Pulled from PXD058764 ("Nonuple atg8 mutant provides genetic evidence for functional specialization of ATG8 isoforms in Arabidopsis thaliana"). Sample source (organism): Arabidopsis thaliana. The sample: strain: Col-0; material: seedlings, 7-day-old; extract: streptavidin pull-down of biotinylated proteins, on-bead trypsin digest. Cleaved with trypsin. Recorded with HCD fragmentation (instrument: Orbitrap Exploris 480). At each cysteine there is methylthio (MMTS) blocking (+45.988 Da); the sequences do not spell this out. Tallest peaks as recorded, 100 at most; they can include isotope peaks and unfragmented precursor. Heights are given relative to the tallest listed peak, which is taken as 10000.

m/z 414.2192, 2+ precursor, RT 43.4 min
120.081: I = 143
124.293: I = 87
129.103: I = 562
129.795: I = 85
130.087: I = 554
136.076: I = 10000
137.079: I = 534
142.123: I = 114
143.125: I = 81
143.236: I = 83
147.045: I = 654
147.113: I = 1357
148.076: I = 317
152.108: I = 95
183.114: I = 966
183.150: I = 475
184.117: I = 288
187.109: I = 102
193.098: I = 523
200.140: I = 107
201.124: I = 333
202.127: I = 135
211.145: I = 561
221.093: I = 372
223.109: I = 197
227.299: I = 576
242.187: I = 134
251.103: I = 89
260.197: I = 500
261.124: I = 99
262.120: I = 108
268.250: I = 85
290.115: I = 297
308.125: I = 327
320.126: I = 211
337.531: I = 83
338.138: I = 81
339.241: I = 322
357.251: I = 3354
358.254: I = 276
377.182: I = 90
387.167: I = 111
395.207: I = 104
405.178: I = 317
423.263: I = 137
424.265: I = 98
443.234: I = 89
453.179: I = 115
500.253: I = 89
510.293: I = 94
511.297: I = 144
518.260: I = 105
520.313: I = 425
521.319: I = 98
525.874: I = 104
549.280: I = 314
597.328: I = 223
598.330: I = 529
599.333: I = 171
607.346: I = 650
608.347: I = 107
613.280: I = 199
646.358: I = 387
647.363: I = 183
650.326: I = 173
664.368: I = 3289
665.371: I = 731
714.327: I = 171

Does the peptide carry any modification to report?
No modifications to list.

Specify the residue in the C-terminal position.
Lysine [K].

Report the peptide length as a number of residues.
7 residues.

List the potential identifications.
YGSYPLK [0.99]

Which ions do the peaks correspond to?
m/z 129.103: y1-H2O
m/z 130.087: y1-NH3
m/z 136.076: imm. Y
m/z 137.079: imm. Y 13C
m/z 147.113: y1
m/z 183.150: internal-PL-CO
m/z 193.098: a2
m/z 211.145: internal-PL
m/z 221.093: b2
m/z 223.109: internal-SY-CO
m/z 242.187: y2-H2O
m/z 251.103: internal-SY
m/z 260.197: y2
m/z 261.124: internal-YP
m/z 290.115: b3-H2O
m/z 308.125: b3
m/z 339.241: y3-H2O
m/z 357.251: y3
m/z 358.254: y3 13C
m/z 405.178: internal-GSYP
m/z 453.179: b4-H2O
m/z 520.313: y4
m/z 521.319: y4 13C
m/z 607.346: y5
m/z 608.347: y5 13C
m/z 646.358: y6-H2O
m/z 647.363: y6-H2O 13C
m/z 664.368: y6
m/z 665.371: y6 13C